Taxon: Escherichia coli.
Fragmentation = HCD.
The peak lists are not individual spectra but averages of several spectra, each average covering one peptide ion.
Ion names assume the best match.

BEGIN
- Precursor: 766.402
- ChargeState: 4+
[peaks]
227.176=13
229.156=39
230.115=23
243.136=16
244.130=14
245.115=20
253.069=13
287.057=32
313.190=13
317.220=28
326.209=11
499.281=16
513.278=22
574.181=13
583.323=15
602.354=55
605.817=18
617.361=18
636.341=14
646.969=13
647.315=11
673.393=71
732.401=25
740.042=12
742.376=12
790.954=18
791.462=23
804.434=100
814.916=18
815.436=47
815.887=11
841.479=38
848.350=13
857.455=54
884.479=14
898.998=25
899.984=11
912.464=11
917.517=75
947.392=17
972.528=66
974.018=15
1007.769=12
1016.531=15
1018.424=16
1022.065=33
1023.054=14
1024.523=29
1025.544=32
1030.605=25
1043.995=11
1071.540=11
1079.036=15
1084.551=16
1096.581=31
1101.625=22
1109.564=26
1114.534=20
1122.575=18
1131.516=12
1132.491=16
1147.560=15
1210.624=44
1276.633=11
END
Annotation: y3 at 317.220, y6 at 602.354, y7 at 673.393, y8 at 804.434, y9 at 917.517, y10 at 1030.605, b2 at 243.136, b7 at 857.455, b9 at 1025.544, b9^2 at 513.278, b10 at 1096.581, b11 at 1210.624, b11^2 at 605.817
Interpretation: IEVRFPDPAANPYLC[Carbamidomethyl]FAALLMAGLDGIK
Certainty: highly likely
Formula: C141H220N34O38S2
Share of listed intensity explained: 37%
Protein: Glutamine synthetase (glnA, P0A9C5)